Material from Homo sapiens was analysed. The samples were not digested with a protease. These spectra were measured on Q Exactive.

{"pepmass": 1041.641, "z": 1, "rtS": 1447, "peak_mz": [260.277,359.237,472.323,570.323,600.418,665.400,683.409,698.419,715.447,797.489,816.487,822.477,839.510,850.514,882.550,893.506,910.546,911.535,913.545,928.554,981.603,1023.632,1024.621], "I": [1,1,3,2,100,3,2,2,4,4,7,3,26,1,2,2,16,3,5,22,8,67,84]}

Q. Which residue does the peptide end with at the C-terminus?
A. L/I, that is, leucine or isoleucine.

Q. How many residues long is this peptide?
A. The peptide has 9 residues.

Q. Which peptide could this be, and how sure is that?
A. KPTDKLRAL
Match confidence: very high, 99%

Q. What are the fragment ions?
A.
359.237	y3
472.323	y4
570.323	b5
600.418	y5
665.400	b6-H2O
683.409	b6
698.419	y6-NH3
715.447	y6
816.487	y7
822.477	b7-NH3
839.510	b7
882.550	a8
910.546	b8
913.545	y8
1023.632	precursor-H2O
1024.621	precursor-NH3

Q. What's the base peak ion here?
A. m/z: 600.418 | Ion: y5 | Description: the last 5 residues (KLRAL), charge 1+

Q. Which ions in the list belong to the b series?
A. b5, b6, b7 and b8.